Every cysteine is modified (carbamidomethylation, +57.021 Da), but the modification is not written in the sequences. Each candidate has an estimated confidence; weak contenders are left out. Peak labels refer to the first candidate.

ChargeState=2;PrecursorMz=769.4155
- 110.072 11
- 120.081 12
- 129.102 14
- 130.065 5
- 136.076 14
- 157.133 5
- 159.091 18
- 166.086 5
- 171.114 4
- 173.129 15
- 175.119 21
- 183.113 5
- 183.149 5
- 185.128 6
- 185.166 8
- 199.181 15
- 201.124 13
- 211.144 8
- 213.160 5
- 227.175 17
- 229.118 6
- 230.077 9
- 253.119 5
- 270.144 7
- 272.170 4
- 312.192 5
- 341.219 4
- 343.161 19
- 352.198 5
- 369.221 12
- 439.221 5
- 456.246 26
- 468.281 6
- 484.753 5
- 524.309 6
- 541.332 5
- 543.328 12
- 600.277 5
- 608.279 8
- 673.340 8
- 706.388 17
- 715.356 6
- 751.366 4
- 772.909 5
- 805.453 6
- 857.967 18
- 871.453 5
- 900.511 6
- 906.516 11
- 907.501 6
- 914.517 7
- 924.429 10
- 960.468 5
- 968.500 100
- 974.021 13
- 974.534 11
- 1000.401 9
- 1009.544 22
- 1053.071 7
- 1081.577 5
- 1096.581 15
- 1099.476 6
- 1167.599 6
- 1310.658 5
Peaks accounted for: 175.119 -> y1+ +R; 272.170 -> y2+ +P; 369.221 -> y3+ +P; 715.356 -> y6+ +SCV; 871.453 -> y8+ +GV; 968.500 -> y9+ +P; 484.753 -> y9++; 1081.577 -> y10+ +I; 1310.658 -> y12+ +ND; 227.175 -> b2+ +LL; 341.219 -> b3+ +N; 456.246 -> b4+ +D; 352.198 -> y3-NH3+; 439.221 -> b4-NH3+; 805.453 -> b8-NH3+; 199.181 -> a2+; 343.161 -> internal LND; 600.277 -> internal PGVSCV
Best hit: LLNDIPGVSCVPPR selected as M+1
Match confidence: 90%
Mods: only the fixed ones | Molecular formula: C67H113N19O20S | Neutral mass: 1536.816 Da (M+1 peak) | Order not shown by the fragments: G7-V8, S9-V11

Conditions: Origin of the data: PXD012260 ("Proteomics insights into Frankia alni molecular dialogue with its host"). Taxonomy: Frankia alni ACN14a. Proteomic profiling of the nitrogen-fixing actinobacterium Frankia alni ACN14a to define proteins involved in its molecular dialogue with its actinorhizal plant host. Recorded for this sample: strain: ACN14a. Digestion enzyme: trypsin. For these measurements the instrument was Q Exactive.